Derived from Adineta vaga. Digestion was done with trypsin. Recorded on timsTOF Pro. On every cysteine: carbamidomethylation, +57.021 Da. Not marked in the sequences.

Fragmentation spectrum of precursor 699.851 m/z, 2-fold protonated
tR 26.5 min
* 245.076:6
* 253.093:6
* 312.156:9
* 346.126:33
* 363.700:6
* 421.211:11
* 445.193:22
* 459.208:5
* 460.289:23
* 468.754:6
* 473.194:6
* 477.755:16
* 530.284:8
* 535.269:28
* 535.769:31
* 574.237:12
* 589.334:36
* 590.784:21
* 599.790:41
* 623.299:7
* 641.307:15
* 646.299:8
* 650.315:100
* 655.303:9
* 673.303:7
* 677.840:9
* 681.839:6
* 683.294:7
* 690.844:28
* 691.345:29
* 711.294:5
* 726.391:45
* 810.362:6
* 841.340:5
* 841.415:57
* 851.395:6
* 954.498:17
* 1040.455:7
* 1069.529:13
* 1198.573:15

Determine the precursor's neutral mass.
1397.687 Da [(m/z − 1.00728) × 2].

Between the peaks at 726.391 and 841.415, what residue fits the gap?
The distance between the peaks is 115.024, which fits the residue mass of aspartate (D), 115.027.

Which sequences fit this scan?
VTQ[+0.9840]DLDHETIAR
Posterior probability: 0.99

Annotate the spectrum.
- y4, 460.289
- y5 +E, 589.334
- y6 +H, 726.391
- y6^2, 363.700
- y7 +D, 841.415
- y7^2, 421.211
- y8 +L, 954.498
- y8^2, 477.755
- y9 +D, 1069.529
- y9^2, 535.269
- y10 +Q[+0.9840], 1198.573
- y10^2, 599.790
- y11^2 +T, 650.315
- b4, 445.193
- b6 +LD, 673.303
- b7 +H, 810.362
- b9 +ET, 1040.455
- y8-H2O^2, 468.754
- y10-H2O^2, 590.784
- y11-H2O^2, 641.307
- b3-H2O, 312.156
- b6-H2O, 655.303
- precursor-H2O^2, 690.844
- internal Q[+0.9840]D, 245.076
- internal DH, 253.093
- internal TQ[+0.9840]D, 346.126
- internal TQ[+0.9840]DL, 459.208
- y9^2 isotope, 535.769
- precursor-H2O^2 isotope, 691.345

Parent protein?
C2 domain-containing protein (KXQ929_LOCUS16789, A0A819B729, Adineta steineri), residues 292 to 303 (shared; other genes: 8).

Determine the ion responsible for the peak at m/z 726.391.
That's y6 at m/z 726.391, in other words the last 6 residues (HETIAR), charge 1+.

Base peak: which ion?
The peak at m/z 650.315 is assigned to y11^2, which represents the last 11 residues (TQDLDHETIAR), charge 2+.

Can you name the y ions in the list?
y4, y5, y6, y7, y8, y9, y10 and y11.